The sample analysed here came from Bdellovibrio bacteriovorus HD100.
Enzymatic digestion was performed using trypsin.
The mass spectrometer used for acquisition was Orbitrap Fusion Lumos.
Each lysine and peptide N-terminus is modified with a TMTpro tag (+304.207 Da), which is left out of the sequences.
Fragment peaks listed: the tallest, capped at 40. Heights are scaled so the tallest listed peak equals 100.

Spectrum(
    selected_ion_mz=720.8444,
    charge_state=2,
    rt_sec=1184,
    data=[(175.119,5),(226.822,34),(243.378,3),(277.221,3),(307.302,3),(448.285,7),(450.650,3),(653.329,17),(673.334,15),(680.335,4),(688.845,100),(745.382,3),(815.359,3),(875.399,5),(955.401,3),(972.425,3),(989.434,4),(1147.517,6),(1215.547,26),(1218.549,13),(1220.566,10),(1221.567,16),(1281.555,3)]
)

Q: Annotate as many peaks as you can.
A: y1 = 175.12 | b3 = 653.33 | y6 = 673.33 | precursor-CH4SO 2+ = 688.85 | y8 = 875.40 | y9-NH3 = 972.43 | y9 = 989.43

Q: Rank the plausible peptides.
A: M[Oxidation]NSDNAQNAR
ID confidence: near certain, 99%